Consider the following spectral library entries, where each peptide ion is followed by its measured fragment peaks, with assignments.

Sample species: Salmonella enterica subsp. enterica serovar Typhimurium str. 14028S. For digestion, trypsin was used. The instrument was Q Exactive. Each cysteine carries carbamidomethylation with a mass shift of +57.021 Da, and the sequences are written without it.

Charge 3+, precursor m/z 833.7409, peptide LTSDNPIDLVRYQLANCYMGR
187.144 [4][a2+] 189.454 [1] 197.128 [3][b2-H2O+] 215.139 [4][b2+] 236.475 [2]
284.160 [3][b3-H2O+] 288.118 [2] 375.224 [2] 526.240 [2][y4+] 642.112 [2]
715.289 [2] 716.339 [2][y11++] 745.358 [2] 813.062 [2] 871.346 [3][y7+]
926.444 [6] 976.476 [3][y16-NH3++] 976.995 [2] 984.994 [5][y16++] 1038.534 [3]
1099.527 [3][y18++] 1135.035 [3] 1195.083 [3] 1643.812 [20][y13+] 1758.831 [26][y14+]
1871.916 [7][y15+] 1968.979 [100][y16+] 2082.020 [30] 2083.998 [1] 2085.001 [10]
2198.046 [15][y18+] 2285.069 [61][y19+] 2386.128 [17][y20+]
P(correct): 99%